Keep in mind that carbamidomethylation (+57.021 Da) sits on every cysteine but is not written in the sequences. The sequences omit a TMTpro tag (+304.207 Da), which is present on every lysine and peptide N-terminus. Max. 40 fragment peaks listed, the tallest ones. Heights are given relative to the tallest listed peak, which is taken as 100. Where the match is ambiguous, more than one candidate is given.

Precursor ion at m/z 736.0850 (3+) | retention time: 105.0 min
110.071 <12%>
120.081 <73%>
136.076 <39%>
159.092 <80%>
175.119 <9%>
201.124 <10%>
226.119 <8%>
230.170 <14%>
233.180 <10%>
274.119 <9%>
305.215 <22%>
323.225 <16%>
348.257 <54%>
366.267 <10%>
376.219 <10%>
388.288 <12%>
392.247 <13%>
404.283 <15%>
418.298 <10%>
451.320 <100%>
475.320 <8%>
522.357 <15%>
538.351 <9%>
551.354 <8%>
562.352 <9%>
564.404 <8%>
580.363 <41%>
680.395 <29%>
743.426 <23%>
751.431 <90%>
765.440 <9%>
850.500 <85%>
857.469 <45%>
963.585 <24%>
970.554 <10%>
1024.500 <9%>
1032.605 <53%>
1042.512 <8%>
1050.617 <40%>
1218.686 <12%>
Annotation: 451.32 y1, 580.36 y2, 743.43 y3, 857.47 y4, 970.55 y5, 404.28 b1, 551.35 b2, 680.40 b3, 751.43 b4, 850.50 b5, 963.59 b6, 1050.62 b7, 562.35 y2-H2O, 1032.61 b7-H2O, 1218.69 b8-H2O, 201.12 internal-IS, 274.12 internal-SW, 120.08 imm F, 136.08 imm Y, 159.09 imm W, 305.22 cleaved tag
Rank 1: VFEAVISWINYEK
Match confidence: 99%
Elemental formula: C93[13C]14H162N18[15N]4O27 | Monoisotopic mass: 2205.2331 Da | Bonds covered: 12 of 12 | Order not fixed by the main ion series: none

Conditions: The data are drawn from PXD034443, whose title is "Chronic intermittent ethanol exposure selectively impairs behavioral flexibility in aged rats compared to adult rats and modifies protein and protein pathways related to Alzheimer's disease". The analysed material came from Rattus norvegicus. Cleavage enzyme: trypsin. Tandem mass spectra were obtained on Q Exactive HF.